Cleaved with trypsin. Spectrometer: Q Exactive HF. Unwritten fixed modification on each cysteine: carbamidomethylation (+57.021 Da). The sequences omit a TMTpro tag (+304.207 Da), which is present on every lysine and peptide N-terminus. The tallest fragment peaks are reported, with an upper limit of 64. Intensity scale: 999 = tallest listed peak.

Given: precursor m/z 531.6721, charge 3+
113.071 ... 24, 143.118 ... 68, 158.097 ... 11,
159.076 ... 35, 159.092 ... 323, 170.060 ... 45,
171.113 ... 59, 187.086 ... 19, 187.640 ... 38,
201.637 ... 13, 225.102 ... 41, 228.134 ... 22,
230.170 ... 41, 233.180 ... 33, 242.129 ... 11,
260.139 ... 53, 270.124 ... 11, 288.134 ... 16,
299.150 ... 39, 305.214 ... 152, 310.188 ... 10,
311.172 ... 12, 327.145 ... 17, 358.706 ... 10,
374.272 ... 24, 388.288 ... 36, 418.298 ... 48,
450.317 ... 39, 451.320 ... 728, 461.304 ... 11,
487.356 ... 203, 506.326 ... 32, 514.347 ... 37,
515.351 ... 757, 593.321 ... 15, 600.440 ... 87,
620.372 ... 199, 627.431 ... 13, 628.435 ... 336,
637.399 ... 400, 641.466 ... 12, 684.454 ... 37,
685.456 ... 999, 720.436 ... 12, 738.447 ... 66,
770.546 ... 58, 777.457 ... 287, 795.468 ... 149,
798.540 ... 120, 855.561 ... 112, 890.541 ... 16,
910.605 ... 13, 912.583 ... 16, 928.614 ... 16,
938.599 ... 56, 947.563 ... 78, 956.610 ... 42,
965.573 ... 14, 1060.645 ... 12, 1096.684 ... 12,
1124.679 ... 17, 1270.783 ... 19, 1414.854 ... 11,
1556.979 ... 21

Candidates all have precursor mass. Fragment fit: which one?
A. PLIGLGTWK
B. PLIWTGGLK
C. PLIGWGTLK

A

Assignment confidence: confident, 99%
Peak assignments: int(IG-CO) (143.118); int(GT) (159.076); Imm-W (159.092); int(IG) (171.113); int(GLG) (228.134); int(TW-CO) (260.139); int(TW-H2O) (270.124); int(TW) (288.134); tag ion (305.214); a1+ (374.272); y1+ (451.320); a2+ (487.356); b2+ (515.351); a3+ (600.440); y2-NH3+ (620.372); b3+ (628.435); y2+ (637.399); b4+ (685.456); y3-H2O+ (720.436); y3+ (738.447); a5+ (770.546); y4-H2O+ (777.457); y4+ (795.468); b5+ (798.540); b6+ (855.561); y5-H2O+ (890.541); a7+ (928.614); b7-H2O+ (938.599); y6-H2O+ (947.563); b7+ (956.610); y6+ (965.573); y7-H2O+ (1060.645); b8-H2O+ (1124.679)